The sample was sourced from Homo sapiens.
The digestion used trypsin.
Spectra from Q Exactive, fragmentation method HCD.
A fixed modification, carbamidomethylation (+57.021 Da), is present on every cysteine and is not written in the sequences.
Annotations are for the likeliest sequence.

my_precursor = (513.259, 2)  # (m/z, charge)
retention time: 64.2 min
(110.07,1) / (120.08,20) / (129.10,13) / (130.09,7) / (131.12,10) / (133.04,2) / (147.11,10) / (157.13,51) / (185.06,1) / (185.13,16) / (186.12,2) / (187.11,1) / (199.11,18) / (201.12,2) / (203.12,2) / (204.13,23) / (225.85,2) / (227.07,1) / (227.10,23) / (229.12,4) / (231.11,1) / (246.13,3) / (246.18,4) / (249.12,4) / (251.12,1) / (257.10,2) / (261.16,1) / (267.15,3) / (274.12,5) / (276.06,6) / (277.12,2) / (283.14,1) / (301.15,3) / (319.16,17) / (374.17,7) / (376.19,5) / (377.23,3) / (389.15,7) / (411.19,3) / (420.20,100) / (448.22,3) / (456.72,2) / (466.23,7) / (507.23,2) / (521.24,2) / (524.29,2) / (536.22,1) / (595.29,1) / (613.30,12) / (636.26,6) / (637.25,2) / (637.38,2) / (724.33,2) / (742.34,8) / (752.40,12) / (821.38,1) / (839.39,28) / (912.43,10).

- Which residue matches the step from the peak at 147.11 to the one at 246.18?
  Subtraction gives 99.07, which matches the residue mass of valine (V) (99.07).

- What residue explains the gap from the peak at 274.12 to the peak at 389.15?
  A residue mass of 115.03, that of aspartate (D), matches the observed gap of 115.03.

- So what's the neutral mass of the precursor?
  By the relation M = (m/z − 1.00728) × 2, M is 1024.503 Da.

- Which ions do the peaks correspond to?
  147.11 [y_1 +K]; 246.18 [y_2 +V]; 524.29 [y_4 +FM]; 752.40 [y_6 +DL]; 912.43 [y_7 +C]; 456.72 [y_7++]; 274.12 [b_2 +LC]; 389.15 [b_3 +D]; 129.10 [y_1-H2O]; 130.09 [y_1-NH3]; 246.13 [a_2]; 120.08 [imm(F)]; 133.04 [imm(C(cam))]

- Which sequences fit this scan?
  LCDLFMVK - 0.99

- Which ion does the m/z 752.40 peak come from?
  m/z 752.40 is y_6: the last 6 residues (DLFMVK), charge 1+.